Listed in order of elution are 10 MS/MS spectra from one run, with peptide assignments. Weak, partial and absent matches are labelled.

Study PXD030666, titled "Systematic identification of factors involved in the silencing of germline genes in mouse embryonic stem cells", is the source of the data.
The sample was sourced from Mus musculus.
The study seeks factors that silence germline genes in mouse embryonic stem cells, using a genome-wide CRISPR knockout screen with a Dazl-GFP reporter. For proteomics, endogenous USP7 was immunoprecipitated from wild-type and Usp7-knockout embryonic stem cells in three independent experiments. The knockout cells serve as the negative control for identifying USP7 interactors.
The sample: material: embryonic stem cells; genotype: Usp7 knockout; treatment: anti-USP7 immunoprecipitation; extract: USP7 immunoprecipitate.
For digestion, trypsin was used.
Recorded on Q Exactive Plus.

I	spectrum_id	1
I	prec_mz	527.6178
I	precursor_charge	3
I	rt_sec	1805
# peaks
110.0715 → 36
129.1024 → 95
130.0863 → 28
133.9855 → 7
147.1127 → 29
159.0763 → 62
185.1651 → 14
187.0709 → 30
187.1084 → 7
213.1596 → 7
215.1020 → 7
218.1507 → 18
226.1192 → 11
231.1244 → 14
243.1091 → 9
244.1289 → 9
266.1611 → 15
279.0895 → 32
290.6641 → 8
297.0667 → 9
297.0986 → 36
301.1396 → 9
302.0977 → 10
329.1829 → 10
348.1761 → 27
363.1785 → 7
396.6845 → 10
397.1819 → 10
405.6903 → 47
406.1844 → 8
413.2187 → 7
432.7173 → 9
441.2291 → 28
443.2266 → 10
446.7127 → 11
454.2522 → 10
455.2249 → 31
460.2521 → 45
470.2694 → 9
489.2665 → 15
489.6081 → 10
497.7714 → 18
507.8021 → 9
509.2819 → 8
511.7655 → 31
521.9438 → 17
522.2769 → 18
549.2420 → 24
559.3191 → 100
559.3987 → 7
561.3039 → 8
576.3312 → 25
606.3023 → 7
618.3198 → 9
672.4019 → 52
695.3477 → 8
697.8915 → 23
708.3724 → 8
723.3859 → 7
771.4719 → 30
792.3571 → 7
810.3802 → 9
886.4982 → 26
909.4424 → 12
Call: N[Deamidated]ADKHKDVIVNQAK
Est. probability: 98%
Peak assignments: immonium H (110.0715) | y1-H2O (129.1024) | y1-NH3 (130.0863) | y1 (147.1127) | a2 (159.0763) | int(VI-CO) (185.1651) | b2 (187.0709) | int(DV-CO) (187.1084) | int(VI) (213.1596) | int(DV) (215.1020) | y2 (218.1507) | int(NQ) (243.1091) | int(DK) (244.1289) | int(KH) (266.1611) | b3 (302.0977) | y3-NH3 (329.1829) | b6++ (348.1761) | b7-H2O++ (396.6845) | b7-NH3++ (397.1819) | b7++ (405.6903) | y4-NH3 (443.2266) | b8-NH3++ (446.7127) | b8++ (455.2249) | y4 (460.2521) | y9++ (507.8021) | int(DKHK) (509.2819) | b9++ (511.7655) | parent-NH3+++ (521.9438) | parent-NH3+++ 13C (522.2769) | b5-H2O (549.2420) | y5 (559.3191) | b10++ (561.3039) | y10++ (576.3312) | b11++ (618.3198) | y6 (672.4019) | b6 (695.3477) | y12++ (697.8915) | y7 (771.4719) | b7-H2O (792.3571) | b7 (810.3802) | y8 (886.4982) | b8 (909.4424)

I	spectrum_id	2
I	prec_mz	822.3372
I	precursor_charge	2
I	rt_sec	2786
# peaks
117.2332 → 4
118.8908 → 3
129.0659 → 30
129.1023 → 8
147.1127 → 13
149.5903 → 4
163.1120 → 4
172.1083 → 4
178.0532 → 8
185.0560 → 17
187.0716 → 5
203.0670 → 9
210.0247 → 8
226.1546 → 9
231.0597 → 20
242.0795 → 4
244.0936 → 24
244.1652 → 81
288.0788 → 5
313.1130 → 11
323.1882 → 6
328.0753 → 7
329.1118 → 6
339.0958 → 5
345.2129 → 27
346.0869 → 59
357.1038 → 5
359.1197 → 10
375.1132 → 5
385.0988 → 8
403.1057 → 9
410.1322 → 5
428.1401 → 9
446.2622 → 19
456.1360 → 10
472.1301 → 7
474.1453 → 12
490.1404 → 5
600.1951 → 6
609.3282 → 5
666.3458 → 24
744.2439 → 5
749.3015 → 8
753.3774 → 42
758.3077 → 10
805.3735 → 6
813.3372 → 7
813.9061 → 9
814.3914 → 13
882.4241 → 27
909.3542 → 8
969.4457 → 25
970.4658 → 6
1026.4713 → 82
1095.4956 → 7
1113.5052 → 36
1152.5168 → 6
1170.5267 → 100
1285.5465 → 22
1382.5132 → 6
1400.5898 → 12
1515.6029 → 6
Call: GADN[Deamidated]DGSGSESGYTTPK
Est. probability: 99%
Peak assignments: b2 (129.0659) | y1-H2O (129.1023) | y1 (147.1127) | int(AD) (187.0716) | int(DN[Deamidated]-CO) (203.0670) | y2-H2O (226.1546) | int(DN[Deamidated]) (231.0597) | b3 (244.0936) | y2 (244.1652) | y3 (345.2129) | int(DN[Deamidated]D) (346.0869) | b4 (359.1197) | int(N[Deamidated]DGS) (375.1132) | y4 (446.2622) | b5-H2O (456.1360) | b5 (474.1453) | b7-H2O (600.1951) | y5 (609.3282) | y6 (666.3458) | b9-H2O (744.2439) | y15-H2O++ (749.3015) | y7 (753.3774) | y15++ (758.3077) | parent-H2O++ (813.3372) | y8 (882.4241) | y9 (969.4457) | y10 (1026.4713) | y11-H2O (1095.4956) | y11 (1113.5052) | y12-H2O (1152.5168) | y12 (1170.5267) | y13 (1285.5465) | y14 (1400.5898) | y15 (1515.6029)

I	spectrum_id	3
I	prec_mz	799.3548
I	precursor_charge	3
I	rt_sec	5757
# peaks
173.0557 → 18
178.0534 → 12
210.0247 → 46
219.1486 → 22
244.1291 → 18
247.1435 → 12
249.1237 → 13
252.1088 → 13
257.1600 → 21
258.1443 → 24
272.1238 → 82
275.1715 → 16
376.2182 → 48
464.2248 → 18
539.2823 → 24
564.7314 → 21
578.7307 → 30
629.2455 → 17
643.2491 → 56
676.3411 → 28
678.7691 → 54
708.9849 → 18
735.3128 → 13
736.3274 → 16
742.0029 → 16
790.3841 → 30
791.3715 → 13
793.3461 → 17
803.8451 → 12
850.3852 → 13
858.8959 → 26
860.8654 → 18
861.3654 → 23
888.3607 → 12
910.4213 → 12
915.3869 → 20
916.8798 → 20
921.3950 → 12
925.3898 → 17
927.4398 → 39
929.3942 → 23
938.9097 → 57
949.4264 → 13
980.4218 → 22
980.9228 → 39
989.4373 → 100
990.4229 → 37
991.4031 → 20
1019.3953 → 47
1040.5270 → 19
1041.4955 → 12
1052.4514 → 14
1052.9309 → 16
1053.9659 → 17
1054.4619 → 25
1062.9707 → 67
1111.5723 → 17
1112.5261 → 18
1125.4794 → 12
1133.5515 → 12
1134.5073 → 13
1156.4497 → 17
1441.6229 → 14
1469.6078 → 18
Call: unidentified

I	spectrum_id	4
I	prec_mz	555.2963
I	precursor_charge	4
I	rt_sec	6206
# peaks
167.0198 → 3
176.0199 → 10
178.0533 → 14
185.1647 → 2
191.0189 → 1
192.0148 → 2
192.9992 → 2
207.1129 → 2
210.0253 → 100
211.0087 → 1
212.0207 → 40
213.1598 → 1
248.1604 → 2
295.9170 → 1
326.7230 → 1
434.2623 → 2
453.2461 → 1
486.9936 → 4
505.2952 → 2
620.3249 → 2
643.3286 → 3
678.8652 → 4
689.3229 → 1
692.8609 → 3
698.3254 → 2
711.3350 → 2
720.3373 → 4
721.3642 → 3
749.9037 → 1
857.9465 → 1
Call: LVEKLPVPQNEVITDASVTK plus a calcium ion in place of two protons (+37.947 Da), site not determined
Est. probability: 40%
Peak assignments: a2 (185.1647) | b2 (213.1598) | y2 (248.1604) | y4 (434.2623) | y5 (505.2952) | y6 (620.3249) | b11++ (643.3286) | b12++ (692.8609) | y13-H2O++ (711.3350) | y13++ (720.3373)

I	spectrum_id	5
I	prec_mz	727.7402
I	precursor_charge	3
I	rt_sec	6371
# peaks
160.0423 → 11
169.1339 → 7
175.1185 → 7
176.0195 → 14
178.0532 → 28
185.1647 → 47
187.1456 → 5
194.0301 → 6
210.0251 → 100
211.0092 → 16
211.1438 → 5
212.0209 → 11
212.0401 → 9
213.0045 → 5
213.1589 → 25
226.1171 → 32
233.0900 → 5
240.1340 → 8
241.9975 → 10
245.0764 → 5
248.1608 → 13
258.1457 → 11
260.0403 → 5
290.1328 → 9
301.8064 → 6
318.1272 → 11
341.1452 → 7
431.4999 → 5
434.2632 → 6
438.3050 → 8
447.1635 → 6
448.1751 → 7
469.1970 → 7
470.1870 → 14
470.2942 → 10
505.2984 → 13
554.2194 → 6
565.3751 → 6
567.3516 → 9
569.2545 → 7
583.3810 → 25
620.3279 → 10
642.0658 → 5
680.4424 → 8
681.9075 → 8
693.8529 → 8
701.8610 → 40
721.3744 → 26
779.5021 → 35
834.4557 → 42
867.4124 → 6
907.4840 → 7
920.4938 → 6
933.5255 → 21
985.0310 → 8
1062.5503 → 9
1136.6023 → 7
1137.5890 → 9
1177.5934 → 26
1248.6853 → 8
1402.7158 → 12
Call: LVEKLPVPQN[Deamidated]EVITDASVTK
Est. probability: 98%
Peak assignments: a2 (185.1647) | int(LP) (211.1438) | b2 (213.1589) | int(PQ) (226.1171) | int(EK-H2O) (240.1340) | int(N[Deamidated]E) (245.0764) | y2 (248.1608) | int(EK) (258.1457) | int(PQN[Deamidated]) (341.1452) | y4 (434.2632) | int(KLPV) (438.3050) | int(PQN[Deamidated]E) (470.1870) | b4 (470.2942) | y5 (505.2984) | b5-H2O (565.3751) | int(PQN[Deamidated]EV) (569.2545) | b5 (583.3810) | y6 (620.3279) | b6 (680.4424) | y13++ (701.8610) | y7 (721.3744) | b7 (779.5021) | y8 (834.4557) | y17++ (920.4938) | y9 (933.5255) | y18++ (985.0310) | y11 (1177.5934) | b11 (1248.6853) | y13 (1402.7158)

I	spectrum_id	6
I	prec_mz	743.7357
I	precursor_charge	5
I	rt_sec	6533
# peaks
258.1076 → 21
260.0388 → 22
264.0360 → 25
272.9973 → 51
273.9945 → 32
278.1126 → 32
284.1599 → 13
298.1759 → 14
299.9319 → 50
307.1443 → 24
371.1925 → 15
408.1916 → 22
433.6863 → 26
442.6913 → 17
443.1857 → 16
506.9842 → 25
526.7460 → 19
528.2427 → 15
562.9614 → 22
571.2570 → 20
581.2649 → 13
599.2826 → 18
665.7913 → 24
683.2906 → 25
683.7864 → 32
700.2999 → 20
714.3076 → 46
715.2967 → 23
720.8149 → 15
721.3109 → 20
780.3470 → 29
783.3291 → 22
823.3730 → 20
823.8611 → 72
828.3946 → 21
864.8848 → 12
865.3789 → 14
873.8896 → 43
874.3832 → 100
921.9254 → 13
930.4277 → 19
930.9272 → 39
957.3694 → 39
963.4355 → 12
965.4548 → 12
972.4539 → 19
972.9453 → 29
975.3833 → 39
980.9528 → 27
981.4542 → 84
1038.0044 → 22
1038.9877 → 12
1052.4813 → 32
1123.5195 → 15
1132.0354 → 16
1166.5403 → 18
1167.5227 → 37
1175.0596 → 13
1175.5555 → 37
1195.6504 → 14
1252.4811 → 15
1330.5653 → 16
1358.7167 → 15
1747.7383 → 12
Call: TPQNSADC[Carbamidomethyl]TYNLSSTLTLTSTQYN[Deamidated]SHKEYTC[Carbamidomethyl]K
Est. probability: 98%
Peak assignments: int(YN) (278.1126) | y2 (307.1443) | y3 (408.1916) | y8++ (526.7460) | b5 (528.2427) | y4 (571.2570) | b6-H2O (581.2649) | b6 (599.2826) | y10++ (665.7913) | y5 (700.2999) | b7 (714.3076) | y11-H2O++ (720.8149) | y11-NH3++ (721.3109) | y12++ (780.3470) | y13++ (823.8611) | y6 (828.3946) | y14-H2O++ (865.3789) | y14++ (874.3832) | y15-H2O++ (921.9254) | y15++ (930.9272) | b9-H2O (957.3694) | y7 (965.4548) | y16-H2O++ (972.4539) | y16-NH3++ (972.9453) | b9 (975.3833) | y16++ (981.4542) | y17++ (1038.0044) | y8 (1052.4813) | y19-NH3++ (1123.5195) | y19++ (1132.0354) | y20-H2O++ (1166.5403) | y9 (1167.5227) | y20++ (1175.5555) | b11 (1252.4811) | y10 (1330.5653)

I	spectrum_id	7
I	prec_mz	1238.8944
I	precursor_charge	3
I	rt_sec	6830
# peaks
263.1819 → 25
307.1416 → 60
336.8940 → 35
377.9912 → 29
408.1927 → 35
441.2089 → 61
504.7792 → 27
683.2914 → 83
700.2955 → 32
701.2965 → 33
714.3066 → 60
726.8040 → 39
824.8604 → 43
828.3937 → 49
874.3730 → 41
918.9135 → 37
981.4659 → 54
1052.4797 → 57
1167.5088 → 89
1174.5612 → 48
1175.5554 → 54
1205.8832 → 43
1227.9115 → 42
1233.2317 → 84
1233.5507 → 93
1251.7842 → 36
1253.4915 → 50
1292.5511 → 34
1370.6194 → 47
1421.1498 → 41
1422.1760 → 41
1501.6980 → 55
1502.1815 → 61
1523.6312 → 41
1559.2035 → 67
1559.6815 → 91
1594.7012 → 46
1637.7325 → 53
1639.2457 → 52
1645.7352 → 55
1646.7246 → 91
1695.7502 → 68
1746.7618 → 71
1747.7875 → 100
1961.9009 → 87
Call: TPQNSADC[Carbamidomethyl]TYNLSSTLTLTSTQYN[Deamidated]SHKEYTC[Carbamidomethyl]K
Est. probability: 90%
Peak assignments: y2 (307.1416) | y3 (408.1927) | b4 (441.2089) | y5 (700.2955) | b7 (714.3066) | y6 (828.3937) | y14++ (874.3730) | y16++ (981.4659) | y8 (1052.4797) | y9 (1167.5088) | y20++ (1175.5554) | parent-NH3+++ (1233.2317) | y23++ (1370.6194) | y24++ (1421.1498) | y12 (1559.6815) | y28++ (1637.7325) | b29-NH3++ (1645.7352) | y13 (1646.7246) | b30-H2O++ (1695.7502) | y14 (1747.7875) | y16 (1961.9009)

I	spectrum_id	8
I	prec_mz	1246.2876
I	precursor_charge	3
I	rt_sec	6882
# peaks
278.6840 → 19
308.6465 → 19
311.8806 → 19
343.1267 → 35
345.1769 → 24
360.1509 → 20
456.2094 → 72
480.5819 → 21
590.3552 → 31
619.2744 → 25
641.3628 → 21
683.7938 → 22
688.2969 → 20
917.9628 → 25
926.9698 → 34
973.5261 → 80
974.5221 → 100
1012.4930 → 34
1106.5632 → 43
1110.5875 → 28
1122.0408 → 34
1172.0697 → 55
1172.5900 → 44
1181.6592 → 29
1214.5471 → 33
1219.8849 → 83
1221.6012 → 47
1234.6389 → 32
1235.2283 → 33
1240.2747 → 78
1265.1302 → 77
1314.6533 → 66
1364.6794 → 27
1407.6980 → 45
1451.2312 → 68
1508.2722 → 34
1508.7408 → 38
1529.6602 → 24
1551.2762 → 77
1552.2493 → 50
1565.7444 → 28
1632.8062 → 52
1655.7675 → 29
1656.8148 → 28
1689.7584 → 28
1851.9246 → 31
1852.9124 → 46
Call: QSSGLYSLSSVVSVTSSSQPVTC[Carbamidomethyl]N[Deamidated]VAHPATNTKVDK
Est. probability: 80%
Peak assignments: b4-NH3 (343.1267) | int(SSGL) (345.1769) | b4 (360.1509) | b5-NH3 (456.2094) | y5 (590.3552) | b6-NH3 (619.2744) | y17-H2O++ (917.9628) | y17++ (926.9698) | y9 (973.5261) | y10 (1110.5875) | y22++ (1172.0697) | y23++ (1221.6012) | parent-H2O+++ (1240.2747) | y24++ (1265.1302) | y25++ (1314.6533) | y27++ (1407.6980) | y28++ (1451.2312) | b30-NH3++ (1508.7408) | y30++ (1551.2762) | b16-NH3 (1565.7444) | y31++ (1632.8062) | y15 (1656.8148) | y17 (1852.9124)

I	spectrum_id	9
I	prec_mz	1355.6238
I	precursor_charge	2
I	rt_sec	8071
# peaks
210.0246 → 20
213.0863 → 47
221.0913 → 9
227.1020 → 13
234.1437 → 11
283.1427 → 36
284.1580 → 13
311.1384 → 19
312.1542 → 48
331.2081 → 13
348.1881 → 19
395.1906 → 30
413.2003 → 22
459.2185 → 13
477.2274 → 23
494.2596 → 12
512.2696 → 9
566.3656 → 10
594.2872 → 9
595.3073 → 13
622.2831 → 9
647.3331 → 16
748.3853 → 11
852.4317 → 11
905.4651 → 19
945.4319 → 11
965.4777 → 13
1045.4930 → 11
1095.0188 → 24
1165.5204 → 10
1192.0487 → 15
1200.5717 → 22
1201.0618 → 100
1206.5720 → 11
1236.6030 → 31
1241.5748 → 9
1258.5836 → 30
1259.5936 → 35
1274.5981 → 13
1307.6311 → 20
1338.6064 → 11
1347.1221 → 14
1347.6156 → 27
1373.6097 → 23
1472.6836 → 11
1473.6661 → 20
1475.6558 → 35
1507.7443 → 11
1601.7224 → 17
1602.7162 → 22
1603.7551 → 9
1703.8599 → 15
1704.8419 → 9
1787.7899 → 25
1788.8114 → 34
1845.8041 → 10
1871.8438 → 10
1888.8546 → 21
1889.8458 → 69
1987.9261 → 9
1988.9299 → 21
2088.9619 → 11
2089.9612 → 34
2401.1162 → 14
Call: YFPDVTVTWEVDGTTQTTGIENSK + a sodium ion in place of a proton (+21.982 Da) (site open)
Est. probability: 90%
Peak assignments: y2 (234.1437) | a2 (283.1427) | b2 (311.1384) | int(PDV) (312.1542) | y3 (348.1881) | int(PDVT) (413.2003) | y4-H2O (459.2185) | y4 (477.2274) | int(PDVTV) (512.2696) | a5 (594.2872) | b5 (622.2831) | y6 (647.3331) | y7 (748.3853) | y22-NH3++ (1192.0487) | y22++ (1200.5717) | y12 (1236.6030) | parent-NH3++ (1347.1221) | parent-NH3++ 13C (1347.6156) | y13 (1373.6097) | y14 (1472.6836) | y15 (1601.7224) | y15 13C (1602.7162) | y16 (1787.7899) | y17-NH3 (1871.8438) | y17 (1888.8546) | y18 (1987.9261) | y18 13C (1988.9299) | y19 (2088.9619)

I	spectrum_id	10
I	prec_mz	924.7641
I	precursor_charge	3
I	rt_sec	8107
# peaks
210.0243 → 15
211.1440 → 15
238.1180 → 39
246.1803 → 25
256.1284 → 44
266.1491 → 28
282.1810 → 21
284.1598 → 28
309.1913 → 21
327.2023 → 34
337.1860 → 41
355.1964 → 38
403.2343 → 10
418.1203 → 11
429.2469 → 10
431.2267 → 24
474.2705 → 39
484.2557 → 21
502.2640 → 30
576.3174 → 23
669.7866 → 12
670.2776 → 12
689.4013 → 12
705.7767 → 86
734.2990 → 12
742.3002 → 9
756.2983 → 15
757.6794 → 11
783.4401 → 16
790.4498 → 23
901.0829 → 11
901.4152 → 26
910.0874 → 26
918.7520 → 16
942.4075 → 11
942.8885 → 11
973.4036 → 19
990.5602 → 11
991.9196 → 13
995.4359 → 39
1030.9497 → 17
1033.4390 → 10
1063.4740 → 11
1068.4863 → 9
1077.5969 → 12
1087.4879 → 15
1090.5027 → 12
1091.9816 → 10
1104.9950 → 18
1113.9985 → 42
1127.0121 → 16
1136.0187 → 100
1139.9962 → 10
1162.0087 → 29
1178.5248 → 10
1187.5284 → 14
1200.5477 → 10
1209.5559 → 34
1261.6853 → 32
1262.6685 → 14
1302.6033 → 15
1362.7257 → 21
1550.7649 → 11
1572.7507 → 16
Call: APSVFPLAPC[Carbamidomethyl]C[Carbamidomethyl]GDTPSSTVTLGC[Carbamidomethyl]LVK with a potassium ion in place of a proton (+37.956 Da); the site is not settled
Est. probability: 90%
Peak assignments: int(PL) (211.1440) | b3-H2O (238.1180) | y2 (246.1803) | b3 (256.1284) | int(PSV-H2O) (266.1491) | int(PLA) (282.1810) | int(PSV) (284.1598) | a4 (327.2023) | b4-H2O (337.1860) | b4 (355.1964) | int(PC[Carbamidomethyl]C[Carbamidomethyl]) (418.1203) | int(FPLA) (429.2469) | int(PSVF) (431.2267) | a5 (474.2705) | b5-H2O (484.2557) | b5 (502.2640) | y5 (576.3174) | y6 (689.4013) | b8 (783.4401) | y7 (790.4498) | y25+++ (901.0829) | y25+++ 13C (901.4152) | parent-H2O+++ (918.7520) | y9 (990.5602) | y18++ (995.4359) | y19++ (1030.9497) | y10 (1077.5969) | y20++ (1087.4879) | y21-H2O++ (1127.0121) | y21++ (1136.0187) | b11 (1200.5477) | y22++ (1209.5559) | y12 (1261.6853) | y24++ (1302.6033) | y13 (1362.7257) | y15 (1572.7507)